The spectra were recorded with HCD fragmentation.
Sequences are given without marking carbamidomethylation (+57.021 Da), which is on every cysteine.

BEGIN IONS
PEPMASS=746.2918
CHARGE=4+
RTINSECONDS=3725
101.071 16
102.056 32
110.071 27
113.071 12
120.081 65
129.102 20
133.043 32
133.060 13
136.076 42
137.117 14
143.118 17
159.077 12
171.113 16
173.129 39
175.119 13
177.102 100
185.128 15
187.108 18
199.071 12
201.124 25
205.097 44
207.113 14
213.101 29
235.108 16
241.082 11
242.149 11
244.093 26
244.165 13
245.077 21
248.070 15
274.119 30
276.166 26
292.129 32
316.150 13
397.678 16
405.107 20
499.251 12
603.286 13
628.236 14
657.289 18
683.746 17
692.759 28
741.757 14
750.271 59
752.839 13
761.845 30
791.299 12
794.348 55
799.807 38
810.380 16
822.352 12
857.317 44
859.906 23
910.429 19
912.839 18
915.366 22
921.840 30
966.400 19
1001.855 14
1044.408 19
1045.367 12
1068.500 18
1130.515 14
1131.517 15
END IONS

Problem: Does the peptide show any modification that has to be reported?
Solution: Yes. Modification list: deamidation on N20.

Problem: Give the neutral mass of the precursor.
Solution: 2981.138 Da, where the mass equals 4 times (m/z − 1.00728).

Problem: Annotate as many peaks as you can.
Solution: 213.101 y2+, 657.289 y5+, 794.348 y6+, 397.678 y6++, 966.400 y8+, 628.236 y10++, 692.759 y11++, 750.271 y12++, 799.807 y13++, 857.317 y14++, 921.840 y15++, 1001.855 y16++, 1045.367 y17++, 205.097 b2+, 292.129 b3+, 683.746 y11-H2O++, 741.757 y12-NH3++, 791.299 y13-NH3++, 912.839 y15-H2O++, 274.119 b3-H2O+, 177.102 a2+, 159.077 int(TG), 173.129 int(SL-CO), 201.124 int(SL), 207.113 int(FS-CO), 235.108 int(FS), 244.093 int(DQ), 245.077 int(ED), 248.070 int(SC), 316.150 int(SLD), 405.107 int(CED), 101.071 Q immonium, 102.056 E immonium, 110.071 H immonium, 120.081 F immonium, 133.043 C(cam) immonium

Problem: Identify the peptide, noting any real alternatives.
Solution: GFSLDQTGSSCEDVDECEGN(deam)HRCQHG (prob. 99%)